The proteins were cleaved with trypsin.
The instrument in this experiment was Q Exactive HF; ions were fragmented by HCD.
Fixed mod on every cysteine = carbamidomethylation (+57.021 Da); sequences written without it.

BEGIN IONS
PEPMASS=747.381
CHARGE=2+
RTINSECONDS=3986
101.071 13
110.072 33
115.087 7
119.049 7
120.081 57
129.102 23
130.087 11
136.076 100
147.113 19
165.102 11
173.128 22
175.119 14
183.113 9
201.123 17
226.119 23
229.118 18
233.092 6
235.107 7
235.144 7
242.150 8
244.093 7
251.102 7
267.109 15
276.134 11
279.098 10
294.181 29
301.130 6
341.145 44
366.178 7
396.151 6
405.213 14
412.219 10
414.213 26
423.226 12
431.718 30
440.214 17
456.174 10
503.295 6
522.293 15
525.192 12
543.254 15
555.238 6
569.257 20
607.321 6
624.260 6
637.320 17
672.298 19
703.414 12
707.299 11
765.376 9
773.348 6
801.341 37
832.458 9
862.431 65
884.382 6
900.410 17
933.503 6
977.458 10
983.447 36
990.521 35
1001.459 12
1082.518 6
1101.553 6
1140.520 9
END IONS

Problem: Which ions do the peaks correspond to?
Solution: 101.071 (immonium Q); 120.081 (immonium F); 175.119 (y1); 201.123 (a2); 229.118 (b2); 503.295 (y4); 543.254 (b5-H2O); 703.414 (y6); 773.348 (b7-H2O); 832.458 (y7); 933.503 (y8); 990.521 (y9); 1101.553 (y10-NH3)

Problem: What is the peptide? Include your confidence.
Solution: LDFQGTESLNTLR
Confidence: very strong
Could also be: none found

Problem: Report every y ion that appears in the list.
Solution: y1, y4, y6, y7, y8 and y9.

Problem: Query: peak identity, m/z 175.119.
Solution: At m/z 175.119 the ion is y1, which denotes the last residue (R), charge 1+.